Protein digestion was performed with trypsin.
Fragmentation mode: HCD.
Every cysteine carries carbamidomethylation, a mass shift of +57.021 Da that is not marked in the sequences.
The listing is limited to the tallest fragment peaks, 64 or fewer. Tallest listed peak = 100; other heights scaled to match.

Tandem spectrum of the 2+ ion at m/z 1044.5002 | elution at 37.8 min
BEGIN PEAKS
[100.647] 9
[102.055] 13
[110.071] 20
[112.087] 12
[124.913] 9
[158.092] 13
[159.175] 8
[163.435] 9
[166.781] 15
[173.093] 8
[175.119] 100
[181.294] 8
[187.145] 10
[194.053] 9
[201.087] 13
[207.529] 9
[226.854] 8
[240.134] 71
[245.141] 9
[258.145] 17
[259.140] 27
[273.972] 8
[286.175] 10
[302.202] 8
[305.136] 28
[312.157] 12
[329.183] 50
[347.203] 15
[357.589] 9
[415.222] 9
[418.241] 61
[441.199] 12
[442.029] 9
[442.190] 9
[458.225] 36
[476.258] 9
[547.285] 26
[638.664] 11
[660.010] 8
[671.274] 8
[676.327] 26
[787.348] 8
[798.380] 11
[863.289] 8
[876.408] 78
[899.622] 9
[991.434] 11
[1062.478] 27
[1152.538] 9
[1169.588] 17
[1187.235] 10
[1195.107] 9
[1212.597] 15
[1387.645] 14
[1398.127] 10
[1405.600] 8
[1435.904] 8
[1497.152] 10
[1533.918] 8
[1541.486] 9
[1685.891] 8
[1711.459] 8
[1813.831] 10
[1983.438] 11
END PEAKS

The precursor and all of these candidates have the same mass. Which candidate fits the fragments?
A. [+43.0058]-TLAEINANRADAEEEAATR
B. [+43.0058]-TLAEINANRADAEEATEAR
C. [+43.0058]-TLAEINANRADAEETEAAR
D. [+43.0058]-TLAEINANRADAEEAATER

[+43.0058]-TLAEINANRADAEEEAATR, choice A. Compare the matched b and y ions: 12 for A, 10 for B, 10 for C and 10 for D.

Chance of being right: 99%
Peaks accounted for: 175.119 y1; 347.203 y3; 418.241 y4; 547.285 y5; 676.327 y6; 876.408 y8; 991.434 y9; 1062.478 y10; 258.145 b2; 329.183 b3; 458.225 b4; 1212.597 b11; 158.092 y1-NH3; 259.140 y2-NH3; 1813.831 y17-NH3; 240.134 b2-H2O; 173.093 internal-AT; 201.087 internal-AE; 102.055 immonium E; 112.087 immonium R-NH3